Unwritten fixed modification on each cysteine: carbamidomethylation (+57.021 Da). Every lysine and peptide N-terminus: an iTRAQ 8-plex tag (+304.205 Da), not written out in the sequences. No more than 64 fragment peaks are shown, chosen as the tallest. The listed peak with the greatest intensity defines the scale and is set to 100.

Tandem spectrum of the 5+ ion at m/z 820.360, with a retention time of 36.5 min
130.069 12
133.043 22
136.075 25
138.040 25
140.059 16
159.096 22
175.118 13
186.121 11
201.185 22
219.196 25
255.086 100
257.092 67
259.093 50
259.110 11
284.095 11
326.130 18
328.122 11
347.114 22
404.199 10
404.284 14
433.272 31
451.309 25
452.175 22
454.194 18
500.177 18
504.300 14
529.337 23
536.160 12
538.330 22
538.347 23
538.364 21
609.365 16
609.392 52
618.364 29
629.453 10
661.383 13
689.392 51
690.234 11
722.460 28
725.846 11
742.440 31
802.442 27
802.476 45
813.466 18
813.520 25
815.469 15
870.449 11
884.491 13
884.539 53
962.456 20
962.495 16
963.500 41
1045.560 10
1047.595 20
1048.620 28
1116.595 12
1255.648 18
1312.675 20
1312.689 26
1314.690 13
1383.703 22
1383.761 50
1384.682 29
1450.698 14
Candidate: QAGGALCPNNYCCSQFGWCGETDDYCLASK - fairly high
Mods: only the fixed ones
Formula: C158[13C]14H257N47[15N]2O57S5
Calculated monoisotopic mass: 4096.7732 Da
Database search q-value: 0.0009
Source protein: chitinase (Ahy_A01g003887, A0A445EUL2)
Organism: Arachis hypogaea
Observed mass: 4096.764 Da
Explained peaks:
| m/z | ion |
|---|---|
| 133.043 | immonium C(cam) |
| 136.075 | immonium Y |
| 433.272 | b1 |
| 451.309 | y1 |
| 504.300 | b2 |
| 536.160 | int CCSQ |
| 538.347 | y2 |
| 609.392 | y3 |
| 689.392 | b5 |
| 722.460 | y4 |
| 802.476 | b6 |
| 962.495 | b7 |
| 1045.560 | y6 |
| 1450.698 | b11 |

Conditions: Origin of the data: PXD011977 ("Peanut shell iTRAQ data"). Sample: Arachis hypogaea. Conditions of this sample: run type: fraction series; material: shell; extract: high-pH reversed-phase peptide fraction; itraq channels: mixed treatment conditions. The sample was digested using trypsin. Source instrument: TripleTOF 5600.